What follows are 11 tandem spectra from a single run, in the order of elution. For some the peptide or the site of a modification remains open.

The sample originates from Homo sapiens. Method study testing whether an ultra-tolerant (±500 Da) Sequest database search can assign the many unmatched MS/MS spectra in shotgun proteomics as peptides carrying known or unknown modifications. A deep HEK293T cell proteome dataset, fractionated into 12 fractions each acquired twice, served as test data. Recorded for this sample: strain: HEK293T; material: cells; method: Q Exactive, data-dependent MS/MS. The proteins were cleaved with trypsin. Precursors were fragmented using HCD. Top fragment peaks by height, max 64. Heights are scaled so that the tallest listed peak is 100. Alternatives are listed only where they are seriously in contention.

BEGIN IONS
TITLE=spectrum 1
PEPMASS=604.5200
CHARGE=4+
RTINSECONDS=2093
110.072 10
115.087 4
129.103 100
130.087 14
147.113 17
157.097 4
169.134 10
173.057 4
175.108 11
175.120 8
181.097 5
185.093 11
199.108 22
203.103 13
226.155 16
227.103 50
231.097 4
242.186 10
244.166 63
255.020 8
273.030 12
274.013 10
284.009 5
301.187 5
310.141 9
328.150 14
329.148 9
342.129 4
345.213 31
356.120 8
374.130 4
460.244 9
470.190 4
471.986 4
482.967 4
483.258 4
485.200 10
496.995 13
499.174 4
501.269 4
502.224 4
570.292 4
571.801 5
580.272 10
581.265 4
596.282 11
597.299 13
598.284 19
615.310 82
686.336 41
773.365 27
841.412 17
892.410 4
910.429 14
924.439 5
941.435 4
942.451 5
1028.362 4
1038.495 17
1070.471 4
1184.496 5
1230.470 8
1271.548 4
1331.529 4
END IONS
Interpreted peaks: 147.113 (y1); 244.166 (y2); 345.213 (y3); 460.244 (y4); 686.336 (y6); 773.365 (y7); 910.429 (y8); 1070.471 (y9); 1184.496 (y11); 1271.548 (y12); 242.186 (b2); 501.269 (b5); 615.310 (b6); 841.412 (b8); 942.451 (b9); 129.103 (y1-H2O); 130.087 (y1-NH3); 226.155 (y2-H2O); 892.410 (y8-H2O); 199.108 (b4-NH3++); 483.258 (b5-H2O); 597.299 (b6-H2O); 598.284 (b6-NH3); 924.439 (b9-H2O); 157.097 (SP-CO internal); 173.057 (N(deam)G internal); 175.108 (TT-CO internal); 185.093 (SP internal); 203.103 (TT internal); 227.103 (PE internal); 231.097 (ET internal); 310.141 (PET-H2O internal); 328.150 (PET internal); 342.129 (PED internal); 374.130 (N(deam)GSN internal); 110.072 (imm(H))
Peptide matches: {"IKN(deam)GSNPETTTSGGC(cam)HSPEDTPK": "probable, 90%"}

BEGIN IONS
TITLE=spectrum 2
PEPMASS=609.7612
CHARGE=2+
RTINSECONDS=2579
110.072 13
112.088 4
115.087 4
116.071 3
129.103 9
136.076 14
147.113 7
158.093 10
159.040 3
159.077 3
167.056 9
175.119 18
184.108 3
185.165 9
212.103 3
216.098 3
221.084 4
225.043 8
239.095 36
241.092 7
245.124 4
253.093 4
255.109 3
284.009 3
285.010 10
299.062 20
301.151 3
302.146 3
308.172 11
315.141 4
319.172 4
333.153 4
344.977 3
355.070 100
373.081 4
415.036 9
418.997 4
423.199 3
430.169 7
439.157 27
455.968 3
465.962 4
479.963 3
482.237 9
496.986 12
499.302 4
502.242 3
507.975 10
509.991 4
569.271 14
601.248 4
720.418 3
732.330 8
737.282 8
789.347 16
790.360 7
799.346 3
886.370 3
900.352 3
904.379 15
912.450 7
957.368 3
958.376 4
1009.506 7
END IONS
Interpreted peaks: 175.119 (y1); 319.172 (y3); 482.237 (y4); 569.271 (y5); 732.330 (y6); 789.347 (y7); 904.379 (y8); 159.040 (b1); 315.141 (b2); 430.169 (b3); 737.282 (b6); 900.352 (b7); 957.368 (b8); 158.093 (y1-NH3); 245.124 (y2-NH3); 302.146 (y3-NH3); 886.370 (y8-H2O); 601.248 (precursor-NH3++); 112.088 (imm(R-NH3)); 136.076 (imm(Y)); 958.376 (b8 isotope)
Peptide matches: {"(carb)-DRDGYSYGSR": "secure, 99%"}

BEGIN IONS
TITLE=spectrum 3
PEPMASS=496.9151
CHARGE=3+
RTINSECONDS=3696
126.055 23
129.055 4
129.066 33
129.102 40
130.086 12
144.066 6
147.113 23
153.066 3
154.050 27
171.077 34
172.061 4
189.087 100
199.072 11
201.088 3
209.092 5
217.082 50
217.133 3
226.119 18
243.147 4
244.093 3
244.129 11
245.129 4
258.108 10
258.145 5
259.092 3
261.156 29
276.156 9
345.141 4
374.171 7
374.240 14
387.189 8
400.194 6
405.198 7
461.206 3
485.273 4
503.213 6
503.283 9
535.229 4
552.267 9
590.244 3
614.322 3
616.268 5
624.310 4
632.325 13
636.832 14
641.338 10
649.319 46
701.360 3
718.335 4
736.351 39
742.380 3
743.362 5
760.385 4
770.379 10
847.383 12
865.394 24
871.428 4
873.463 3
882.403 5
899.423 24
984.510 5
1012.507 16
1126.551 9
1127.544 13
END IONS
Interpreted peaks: 147.113 (y1); 261.156 (y2); 374.240 (y3); 503.283 (y4); 632.325 (y5); 760.385 (y6); 873.463 (y7); 636.832 (y10++); 217.082 (b2); 616.268 (b5); 129.102 (y1-H2O); 130.086 (y1-NH3); 243.147 (y2-H2O); 244.129 (y2-NH3); 485.273 (y4-H2O); 742.380 (y6-H2O); 743.362 (y6-NH3); 199.072 (b2-H2O); 189.087 (a2); 400.194 (NER internal)
Peptide matches: {"SENERLQEELNK": "secure, 99%"}

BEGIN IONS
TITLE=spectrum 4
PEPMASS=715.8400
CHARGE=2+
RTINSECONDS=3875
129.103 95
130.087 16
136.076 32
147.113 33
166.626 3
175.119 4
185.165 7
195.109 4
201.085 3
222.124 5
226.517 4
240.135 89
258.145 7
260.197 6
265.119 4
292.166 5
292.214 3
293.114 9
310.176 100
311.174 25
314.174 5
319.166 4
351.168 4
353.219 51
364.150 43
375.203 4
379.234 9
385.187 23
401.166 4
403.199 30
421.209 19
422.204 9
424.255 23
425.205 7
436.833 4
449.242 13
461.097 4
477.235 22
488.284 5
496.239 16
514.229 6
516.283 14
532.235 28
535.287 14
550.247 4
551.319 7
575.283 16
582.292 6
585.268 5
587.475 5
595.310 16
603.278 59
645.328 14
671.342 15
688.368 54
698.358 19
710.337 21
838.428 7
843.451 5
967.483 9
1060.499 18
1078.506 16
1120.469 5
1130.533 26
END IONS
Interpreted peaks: 147.113 (y1); 310.176 (y2); 425.205 (y3); 496.239 (y4); 595.310 (y5); 710.337 (y6); 258.145 (b2); 421.209 (b3); 550.247 (b4); 129.103 (y1-H2O); 130.087 (y1-NH3); 292.166 (y2-H2O); 240.135 (b2-H2O); 403.199 (b3-H2O); 532.235 (b4-H2O); 401.166 (DVAD internal); 136.076 (imm(Y))
Peptide matches: {"EKYEK(carb)DVADYK": "probable, 85%"}

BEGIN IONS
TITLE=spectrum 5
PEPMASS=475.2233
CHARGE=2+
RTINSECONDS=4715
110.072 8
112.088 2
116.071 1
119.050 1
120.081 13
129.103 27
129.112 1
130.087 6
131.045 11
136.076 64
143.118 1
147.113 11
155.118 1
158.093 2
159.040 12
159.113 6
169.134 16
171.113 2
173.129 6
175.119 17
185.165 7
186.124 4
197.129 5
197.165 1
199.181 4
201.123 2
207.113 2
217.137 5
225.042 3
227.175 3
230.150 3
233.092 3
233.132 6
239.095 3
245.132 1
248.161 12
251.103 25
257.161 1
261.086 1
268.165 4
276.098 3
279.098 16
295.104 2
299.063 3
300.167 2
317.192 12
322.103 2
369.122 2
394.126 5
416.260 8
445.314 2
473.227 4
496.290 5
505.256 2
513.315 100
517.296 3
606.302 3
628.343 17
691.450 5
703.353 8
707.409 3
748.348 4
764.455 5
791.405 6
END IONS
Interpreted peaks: 175.119 (y1); 317.192 (y3); 416.260 (y4); 513.315 (y5); 257.161 (y5++); 628.343 (y6); 791.405 (y7); 159.040 (b1); 322.103 (b2); 158.093 (y1-NH3); 300.167 (y3-NH3); 496.290 (y5-NH3); 131.045 (a1); 143.118 (VA-CO internal); 169.134 (PV-CO internal); 171.113 (VA internal); 197.129 (PV internal); 251.103 (YD-CO internal); 268.165 (PVA internal); 279.098 (YD internal); 112.088 (imm(R-NH3)); 129.112 (imm(R)); 136.076 (imm(Y))
Peptide matches: {"(carb)-DYDPVAAR": "secure, 99%"}

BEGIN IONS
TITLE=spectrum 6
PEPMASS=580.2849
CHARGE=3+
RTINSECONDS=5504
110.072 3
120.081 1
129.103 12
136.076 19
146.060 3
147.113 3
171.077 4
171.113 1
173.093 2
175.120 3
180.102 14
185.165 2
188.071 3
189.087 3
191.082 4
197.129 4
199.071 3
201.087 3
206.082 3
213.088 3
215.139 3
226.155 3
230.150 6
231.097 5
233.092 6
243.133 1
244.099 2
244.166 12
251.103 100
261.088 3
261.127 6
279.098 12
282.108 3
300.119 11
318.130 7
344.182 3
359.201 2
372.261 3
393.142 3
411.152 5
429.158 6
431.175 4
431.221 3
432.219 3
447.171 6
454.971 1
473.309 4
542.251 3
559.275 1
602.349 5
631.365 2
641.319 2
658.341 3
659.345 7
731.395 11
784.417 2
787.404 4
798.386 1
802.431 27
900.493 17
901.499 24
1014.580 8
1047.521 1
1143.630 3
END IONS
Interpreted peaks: 147.113 (y1); 244.166 (y2); 372.261 (y3); 473.309 (y4); 602.349 (y5); 731.395 (y6); 802.431 (y7); 901.499 (y8); 1014.580 (y9); 1143.630 (y10); 279.098 (b2); 129.103 (y1-H2O); 226.155 (y2-H2O); 784.417 (y7-H2O); 261.088 (b2-H2O); 251.103 (a2); 171.077 (ST-H2O internal); 171.113 (VA internal); 173.093 (AE-CO internal); 189.087 (ST internal); 201.087 (AE internal); 213.088 (TE-H2O internal); 215.139 (EI-CO internal); 230.150 (TK internal); 231.097 (TE internal); 243.133 (EI internal); 300.119 (EST-H2O internal); 318.130 (EST internal); 344.182 (TEI internal); 431.175 (AEET internal); 447.171 (ESTE internal); 136.076 (imm(Y))
Peptide matches: {"DYESTEIVAEETKPK": "secure, 99%"}

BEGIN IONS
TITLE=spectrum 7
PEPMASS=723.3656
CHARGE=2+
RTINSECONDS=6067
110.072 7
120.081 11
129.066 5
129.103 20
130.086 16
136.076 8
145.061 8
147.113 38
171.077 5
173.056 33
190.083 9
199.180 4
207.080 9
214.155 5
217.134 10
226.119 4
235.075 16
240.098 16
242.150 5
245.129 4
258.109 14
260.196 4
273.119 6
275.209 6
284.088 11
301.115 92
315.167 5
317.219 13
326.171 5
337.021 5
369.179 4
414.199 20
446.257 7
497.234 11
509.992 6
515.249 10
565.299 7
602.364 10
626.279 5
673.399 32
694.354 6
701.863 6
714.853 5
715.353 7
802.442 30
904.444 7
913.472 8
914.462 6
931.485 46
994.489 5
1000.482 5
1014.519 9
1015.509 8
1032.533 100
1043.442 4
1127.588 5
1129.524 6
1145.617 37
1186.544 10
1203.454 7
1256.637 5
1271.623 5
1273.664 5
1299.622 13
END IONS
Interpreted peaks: 147.113 (y1); 260.196 (y2); 317.219 (y3); 446.257 (y4); 602.364 (y5); 673.399 (y6); 802.442 (y7); 931.485 (y8); 1032.533 (y9); 1145.617 (y10); 1273.664 (y11); 173.056 (b1); 301.115 (b2); 414.199 (b3); 515.249 (b4); 1000.482 (b8); 1129.524 (b9); 1186.544 (b10); 1299.622 (b11); 129.103 (y1-H2O); 130.086 (y1-NH3); 913.472 (y8-H2O); 914.462 (y8-NH3); 1014.519 (y9-H2O); 1015.509 (y9-NH3); 1256.637 (y11-NH3); 284.088 (b2-NH3); 497.234 (b4-H2O); 626.279 (b5-H2O); 145.061 (a1); 273.119 (a2); 1271.623 (a11); 714.853 (precursor-NH3++); 214.155 (QL-CO internal); 242.150 (QL internal); 715.353 (precursor-NH3++ isotope)
Peptide matches: {"(carb)-EQLTEEAREGIK": "secure, 99%"}

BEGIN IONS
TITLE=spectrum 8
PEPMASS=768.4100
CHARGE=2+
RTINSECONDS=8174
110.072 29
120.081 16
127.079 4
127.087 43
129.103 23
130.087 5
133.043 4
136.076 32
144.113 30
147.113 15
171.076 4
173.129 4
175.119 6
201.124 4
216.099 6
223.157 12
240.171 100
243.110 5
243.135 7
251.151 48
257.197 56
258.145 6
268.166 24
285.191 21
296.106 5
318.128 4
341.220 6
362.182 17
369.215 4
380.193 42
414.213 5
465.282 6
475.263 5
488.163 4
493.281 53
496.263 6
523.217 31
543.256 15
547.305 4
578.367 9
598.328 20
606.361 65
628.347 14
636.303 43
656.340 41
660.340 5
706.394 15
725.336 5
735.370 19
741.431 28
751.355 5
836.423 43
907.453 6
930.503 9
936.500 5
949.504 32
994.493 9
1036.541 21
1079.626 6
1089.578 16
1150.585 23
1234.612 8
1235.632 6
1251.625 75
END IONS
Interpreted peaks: 147.113 (y1); 523.217 (y4); 636.303 (y5); 735.370 (y6); 836.423 (y7); 949.504 (y8); 475.263 (y8++); 1036.541 (y9); 1150.585 (y10); 1251.625 (y11); 285.191 (b2); 129.103 (y1-H2O); 130.087 (y1-NH3); 258.145 (y2-H2O); 1234.612 (y11-NH3); 268.166 (b2-NH3); 369.215 (b3-NH3); 144.113 (a1); 257.197 (a2); 133.043 (imm(C(cam)))
Peptide matches: {"(carb)-KITNSLTVLC(cam)SEK": "favoured, 80%", "K(carb)ITNSLTVLC(cam)SEK": "outside chance, 15%"}
Same sequence; the site is what is uncertain.

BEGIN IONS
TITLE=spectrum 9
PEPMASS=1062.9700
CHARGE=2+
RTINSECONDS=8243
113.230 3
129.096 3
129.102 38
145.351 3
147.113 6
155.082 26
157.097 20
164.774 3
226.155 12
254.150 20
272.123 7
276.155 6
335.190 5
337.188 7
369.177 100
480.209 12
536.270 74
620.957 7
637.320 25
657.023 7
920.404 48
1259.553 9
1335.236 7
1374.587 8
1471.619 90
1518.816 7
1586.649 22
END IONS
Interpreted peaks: 147.113 (y1); 276.155 (y2); 536.270 (y4); 637.320 (y5); 1259.553 (y10); 1374.587 (y11); 1471.619 (y12); 1586.649 (y13); 920.404 (y16++); 157.097 (b1); 129.102 (a1); 155.082 (PG internal); 254.150 (PGV internal); 272.123 (GVD internal); 369.177 (PGVD internal)
Peptide matches: {"(carb)-IEPGVDPDDTYNETPYEK": "secure, 99%"}

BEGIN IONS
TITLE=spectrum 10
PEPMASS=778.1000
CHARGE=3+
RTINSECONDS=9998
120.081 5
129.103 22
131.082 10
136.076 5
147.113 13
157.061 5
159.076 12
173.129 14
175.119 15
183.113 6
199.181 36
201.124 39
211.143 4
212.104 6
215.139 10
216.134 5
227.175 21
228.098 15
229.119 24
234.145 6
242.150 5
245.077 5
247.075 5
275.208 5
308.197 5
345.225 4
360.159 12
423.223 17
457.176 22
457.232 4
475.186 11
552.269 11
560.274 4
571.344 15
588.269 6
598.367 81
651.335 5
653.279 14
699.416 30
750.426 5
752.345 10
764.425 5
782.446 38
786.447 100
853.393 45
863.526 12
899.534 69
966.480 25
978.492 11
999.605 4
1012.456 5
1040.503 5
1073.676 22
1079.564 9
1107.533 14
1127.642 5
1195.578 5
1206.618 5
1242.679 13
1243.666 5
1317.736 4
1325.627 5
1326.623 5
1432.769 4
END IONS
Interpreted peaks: 175.119 (y1); 345.225 (y3); 598.367 (y6); 699.416 (y7); 786.447 (y8); 899.534 (y9); 1127.642 (y11); 1242.679 (y12); 227.175 (b2); 571.344 (b5); 782.446 (b7); 1432.769 (b13); 764.425 (b7-H2O); 199.181 (a2); 173.129 (LS-CO internal); 183.113 (LS-H2O internal); 201.124 (LS internal); 211.143 (PI internal); 212.104 (PN internal); 216.134 (SK internal); 229.119 (ID internal); 245.077 (DE internal); 308.197 (PPI internal); 423.223 (PPID internal); 457.232 (IDEV internal); 552.269 (PPIDE internal); 651.335 (PPIDEV internal)
Peptide matches: {"LLSKEPNPPIDEVISTPGVVAR with an M+1 precursor": "probable, 90%"}

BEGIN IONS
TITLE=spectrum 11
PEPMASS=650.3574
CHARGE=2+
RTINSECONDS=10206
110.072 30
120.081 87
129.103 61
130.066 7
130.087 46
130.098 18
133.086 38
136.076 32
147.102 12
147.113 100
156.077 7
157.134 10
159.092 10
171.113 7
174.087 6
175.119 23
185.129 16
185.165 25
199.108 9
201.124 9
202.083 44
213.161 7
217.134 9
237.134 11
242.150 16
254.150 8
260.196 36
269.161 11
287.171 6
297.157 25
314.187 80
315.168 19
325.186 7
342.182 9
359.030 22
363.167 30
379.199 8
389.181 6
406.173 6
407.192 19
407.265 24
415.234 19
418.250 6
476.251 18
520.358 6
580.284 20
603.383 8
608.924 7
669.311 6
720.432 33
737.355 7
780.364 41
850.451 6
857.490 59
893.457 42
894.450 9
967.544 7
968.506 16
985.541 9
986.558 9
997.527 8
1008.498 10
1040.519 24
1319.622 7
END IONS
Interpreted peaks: 147.113 (y1); 260.196 (y2); 407.265 (y3); 520.358 (y4); 720.432 (y6); 857.490 (y7); 985.541 (y8); 202.083 (b2); 315.168 (b3); 580.284 (b5); 780.364 (b7); 893.457 (b8); 1040.519 (b9); 129.103 (y1-H2O); 130.087 (y1-NH3); 967.544 (y8-H2O); 968.506 (y8-NH3); 297.157 (b3-H2O); 174.087 (a2); 287.171 (a3); 242.150 (LQ internal); 110.072 (imm(H)); 120.081 (imm(F))
Peptide matches: {"(carb)-GTLQHAEIFLK": "secure, 99%"}